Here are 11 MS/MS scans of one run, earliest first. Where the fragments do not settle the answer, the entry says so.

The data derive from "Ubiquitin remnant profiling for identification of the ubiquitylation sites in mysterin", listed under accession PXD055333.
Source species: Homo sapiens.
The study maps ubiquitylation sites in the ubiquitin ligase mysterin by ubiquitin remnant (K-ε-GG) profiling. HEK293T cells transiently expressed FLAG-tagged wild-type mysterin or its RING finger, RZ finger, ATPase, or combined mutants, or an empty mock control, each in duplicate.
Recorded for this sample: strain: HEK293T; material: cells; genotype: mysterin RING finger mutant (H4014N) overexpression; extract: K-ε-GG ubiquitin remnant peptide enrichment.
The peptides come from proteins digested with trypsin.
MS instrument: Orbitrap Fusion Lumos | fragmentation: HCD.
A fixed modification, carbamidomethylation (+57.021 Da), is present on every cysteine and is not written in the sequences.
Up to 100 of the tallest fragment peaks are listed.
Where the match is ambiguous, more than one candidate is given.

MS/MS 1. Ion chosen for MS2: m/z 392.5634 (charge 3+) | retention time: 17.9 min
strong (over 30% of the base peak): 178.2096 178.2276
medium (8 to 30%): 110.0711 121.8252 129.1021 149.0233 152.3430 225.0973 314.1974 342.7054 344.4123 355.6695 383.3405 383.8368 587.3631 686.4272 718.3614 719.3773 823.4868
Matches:
1. KHSHVK[GG]IGR, 90%
PTMs: a diglycine remnant of ubiquitin on K6 | Chemical formula: C50H86N20O13 | Mass error: +0.0 ppm | Protein match: ATP-binding cassette sub-family F member 2 (ABCF2, Q9UG63) | Position in protein: 456-464
Peak identities: 823.4868 y(6); 587.3631 y(4); 686.4272 y(5); 110.0711 H immonium

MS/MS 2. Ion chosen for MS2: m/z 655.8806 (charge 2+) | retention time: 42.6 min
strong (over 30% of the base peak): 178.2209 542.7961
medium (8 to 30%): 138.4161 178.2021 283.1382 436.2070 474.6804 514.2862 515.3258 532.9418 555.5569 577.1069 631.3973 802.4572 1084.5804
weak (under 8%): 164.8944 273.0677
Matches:
1. ILGPQGNTIK[GG]R, 90%
PTMs: a diglycine remnant of ubiquitin on K10 | Chemical formula: C56H99N19O17 | Mass error: +0.0 ppm | Protein match: KH domain-containing, RNA-binding, signal transduction-associated protein 1 (KHDRBS1, Q07666) | Position in protein: 176-186
Peak identities: 542.7961 y(9)++; 514.2862 y(8)++; 1084.5804 y(9); 802.4572 y(6); 631.3973 y(4); 283.1382 int GPQ

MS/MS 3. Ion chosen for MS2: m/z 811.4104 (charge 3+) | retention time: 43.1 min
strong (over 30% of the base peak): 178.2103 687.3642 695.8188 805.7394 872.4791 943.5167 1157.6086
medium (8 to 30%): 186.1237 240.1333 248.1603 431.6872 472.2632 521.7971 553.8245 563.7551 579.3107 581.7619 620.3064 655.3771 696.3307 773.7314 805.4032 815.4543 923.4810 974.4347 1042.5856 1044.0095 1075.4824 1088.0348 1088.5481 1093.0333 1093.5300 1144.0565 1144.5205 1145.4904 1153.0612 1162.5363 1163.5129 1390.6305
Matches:
1. KESK[GG]EEETSIDVAGKPNEVTK, 95%
2. K[GG]ESKEEETSIDVAGKPNEVTK, 5%
Too few site-determining ions to place the modification firmly.
PTMs: a diglycine remnant of ubiquitin on K4 | Chemical formula: C101H170N28O41 | Mass error: +0.6 ppm | Protein match: Monocarboxylate transporter 1 (SLC16A1, P53985) | Position in protein: 459-479
Peak identities for the first candidate: 687.3642 y(6); 943.5167 y(9); 872.4791 y(8); 1157.6086 y(11); 805.7394 prec-NH3+++; 695.8188 b(11)++; 521.7971 y(10)++; 1144.5205 b(9)-H2O; 1390.6305 b(11); 1093.5300 b(19)++ M+1; 248.1603 y(2); 1042.5856 y(10); 1144.0565 y(20)-NH3++; 974.4347 b(7); 1075.4824 b(8); 805.4032 prec-H2O+++; 579.3107 y(11)++; 815.4543 y(7); 472.2632 y(9)++; 1088.0348 y(19)++; 581.7619 b(9)++; 1145.4904 b(9)-NH3; 240.1333 b(2)-H2O; 186.1237 int GK; 1093.0333 b(19)++

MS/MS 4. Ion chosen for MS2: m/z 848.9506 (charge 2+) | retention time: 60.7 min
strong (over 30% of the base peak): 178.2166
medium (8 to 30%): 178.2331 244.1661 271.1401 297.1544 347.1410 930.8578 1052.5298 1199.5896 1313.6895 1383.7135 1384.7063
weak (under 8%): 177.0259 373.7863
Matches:
1. AK[GG]AIFENTLSTYPK, 90%
PTMs: a diglycine remnant of ubiquitin on K2 | Chemical formula: C77H121N19O24 | Mass error: +2.0 ppm | Protein match: Protein RRP5 homolog (PDCD11, Q14690) | Position in protein: 1780-1793
Peak identities: 1384.7063 y(12) M+1; 1199.5896 y(10); 1383.7135 y(12); 1052.5298 y(9); 244.1661 y(2); 297.1544 b(2)-NH3

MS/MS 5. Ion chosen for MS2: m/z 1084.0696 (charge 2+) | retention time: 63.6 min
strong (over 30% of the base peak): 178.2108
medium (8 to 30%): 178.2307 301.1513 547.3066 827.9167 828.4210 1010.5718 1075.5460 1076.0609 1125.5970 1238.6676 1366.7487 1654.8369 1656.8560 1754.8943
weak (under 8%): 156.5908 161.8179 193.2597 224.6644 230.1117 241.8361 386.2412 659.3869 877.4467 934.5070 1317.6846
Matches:
1. TQAIVCQQLDLTHLK[GG]ER, 99%
PTMs: a diglycine remnant of ubiquitin on K15 | Chemical formula: C91H155N29O30S | Mass error: +1.4 ppm | Protein match: ATP-binding cassette sub-family E member 1 (ABCE1, P61221) | Position in protein: 196-212
Peak identities: 301.1513 b(3); 1654.8369 y(12); 1125.5970 y(8); 828.4210 y(12)++ M+1; 1238.6676 y(9); 1366.7487 y(10); 1010.5718 y(7); 1075.5460 prec-NH3++; 827.9167 y(12)++; 877.4467 y(13)++; 230.1117 b(2); 659.3869 y(4)

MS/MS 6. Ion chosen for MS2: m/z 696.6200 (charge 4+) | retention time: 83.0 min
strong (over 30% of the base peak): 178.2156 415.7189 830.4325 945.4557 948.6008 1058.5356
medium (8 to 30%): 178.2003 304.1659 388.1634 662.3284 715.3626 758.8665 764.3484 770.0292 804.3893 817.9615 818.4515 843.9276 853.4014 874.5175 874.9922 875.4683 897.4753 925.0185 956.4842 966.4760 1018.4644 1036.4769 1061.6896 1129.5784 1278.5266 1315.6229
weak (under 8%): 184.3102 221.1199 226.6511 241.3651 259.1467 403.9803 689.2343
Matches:
1. KFLDGNEMTLADCNLLPK[GG]LHIVK, 80%
2. KFLDGNEMTLADCNLLPKLHIVK[GG], 5%
Too few site-determining ions to place the modification firmly.
Protein match: Chloride intracellular channel protein 4 (CLIC4, Q9Y696) | Position in protein: 177-199
Peak identities for the first candidate: 948.6008 y(7); 804.3893 b(7); 388.1634 int CNL; 925.0185 y(15)++; 1061.6896 y(8); 817.9615 y(13)++; 1036.4769 b(9); 1018.4644 b(9)-H2O; 259.1467 b(2)-NH3

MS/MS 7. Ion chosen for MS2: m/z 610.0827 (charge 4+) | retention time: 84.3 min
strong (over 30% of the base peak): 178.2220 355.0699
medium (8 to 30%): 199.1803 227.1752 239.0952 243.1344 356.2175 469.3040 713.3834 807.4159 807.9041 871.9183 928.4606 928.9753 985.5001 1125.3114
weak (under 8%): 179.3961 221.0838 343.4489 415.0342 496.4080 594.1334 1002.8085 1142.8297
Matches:
1. IILEIIEGMCYLHGK[GG]GVIHK, 80%
2. IILEIIEGMCYLHGKGVIHK[GG], 5%
Too few site-determining ions to place the modification firmly.
Protein match: Receptor-interacting serine/threonine-protein kinase 1 (RIPK1, Q13546) | Position in protein: 118-137
Peak identities for the first candidate: 807.4159 y(13)++; 928.4606 y(15)++; 469.3040 b(4); 199.1803 a(2); 871.9183 y(14)++; 356.2175 int ILE; 713.3834 y(11)++; 227.1752 b(2)

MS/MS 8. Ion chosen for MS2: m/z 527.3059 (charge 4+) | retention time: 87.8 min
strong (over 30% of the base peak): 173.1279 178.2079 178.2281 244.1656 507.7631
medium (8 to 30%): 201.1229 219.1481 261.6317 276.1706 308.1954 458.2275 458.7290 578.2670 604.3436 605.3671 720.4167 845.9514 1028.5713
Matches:
1. SIFKPFIFVDDVK[GG]LVPK, 50%
2. SIFK[GG]PFIFVDDVKLVPK, 10%
Too few site-determining ions to place the modification firmly.
Peak identities for the first candidate: 173.1279 a(2); 244.1656 y(2); 720.4167 b(6); 201.1229 b(2)

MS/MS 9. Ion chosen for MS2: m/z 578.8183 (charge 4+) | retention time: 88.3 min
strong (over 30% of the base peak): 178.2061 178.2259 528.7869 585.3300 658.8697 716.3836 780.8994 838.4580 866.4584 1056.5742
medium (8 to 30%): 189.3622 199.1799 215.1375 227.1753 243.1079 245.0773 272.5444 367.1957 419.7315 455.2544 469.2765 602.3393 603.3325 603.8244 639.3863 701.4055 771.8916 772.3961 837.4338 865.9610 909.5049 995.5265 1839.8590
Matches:
1. LLGGQIGLEDFIFAHVK[GG]GQR, 99%
PTMs: a diglycine remnant of ubiquitin on K17 | Chemical formula: C105H166N30O29 | Mass error: +0.2 ppm | Protein match: PDZ domain-containing protein GIPC1 (GIPC1, O14908) | Position in protein: 112-131
Peak identities: 585.3300 y(9)++; 658.8697 y(10)++; 838.4580 y(6); 528.7869 y(8)++; 716.3836 y(11)++; 780.8994 y(12)++; 866.4584 y(14)++ M+1; 1056.5742 y(8); 199.1799 a(2); 909.5049 y(7); 455.2544 y(7)++; 639.3863 b(7); 701.4055 y(5); 772.3961 y(12)-NH3++; 243.1079 int GGQ; 469.2765 b(5); 419.7315 y(6)++; 602.3393 y(4); 865.9610 y(14)++; 837.4338 y(13)++; 245.0773 int ED; 771.8916 y(12)-H2O++; 227.1753 b(2)

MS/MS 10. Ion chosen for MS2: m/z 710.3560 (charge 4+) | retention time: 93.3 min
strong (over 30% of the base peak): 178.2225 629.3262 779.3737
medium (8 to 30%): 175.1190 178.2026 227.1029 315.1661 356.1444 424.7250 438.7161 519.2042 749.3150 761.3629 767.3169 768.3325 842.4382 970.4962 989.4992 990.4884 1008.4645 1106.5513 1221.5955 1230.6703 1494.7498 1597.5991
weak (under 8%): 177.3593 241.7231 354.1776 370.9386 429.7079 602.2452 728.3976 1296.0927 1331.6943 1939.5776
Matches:
1. EK[GG]PYFPIPEEYTFIQNVPLEDR, 99%
PTMs: a diglycine remnant of ubiquitin on K2 | Chemical formula: C132H192N30O40 | Mass error: +1.3 ppm | Protein match: Heterogeneous nuclear ribonucleoprotein U (HNRNPU, Q00839) | Position in protein: 463-484
Peak identities: 629.3262 y(5); 779.3737 b(5); 315.1661 y(5)++; 970.4962 y(8); 842.4382 y(7); 438.7161 b(6)++; 761.3629 b(5)-H2O; 356.1444 int PEE; 227.1029 int PE; 175.1190 y(1); 1494.7498 y(12); 1331.6943 y(11); 728.3976 y(6); 354.1776 b(2)-H2O; 429.7079 b(6)-H2O++

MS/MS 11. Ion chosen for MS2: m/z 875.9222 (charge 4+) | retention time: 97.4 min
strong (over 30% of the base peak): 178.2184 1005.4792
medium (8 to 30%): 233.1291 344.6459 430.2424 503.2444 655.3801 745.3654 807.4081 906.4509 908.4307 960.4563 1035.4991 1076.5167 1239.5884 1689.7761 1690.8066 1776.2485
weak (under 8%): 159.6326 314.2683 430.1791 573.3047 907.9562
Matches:
1. LAK[GG]EVGTSYGCYFVPAFSGLYAPYWEPSAR, 90%
PTMs: a diglycine remnant of ubiquitin on K3 | Chemical formula: C164H230N38O46S | Mass error: +1.4 ppm
Peak identities: 1005.4792 y(8); 745.3654 y(6); 430.2424 y(4); 503.2444 y(8)++; 1076.5167 y(9); 1239.5884 y(10); 908.4307 y(7); 906.4509 y(16)++; 655.3801 b(5); 573.3047 int PAFSGL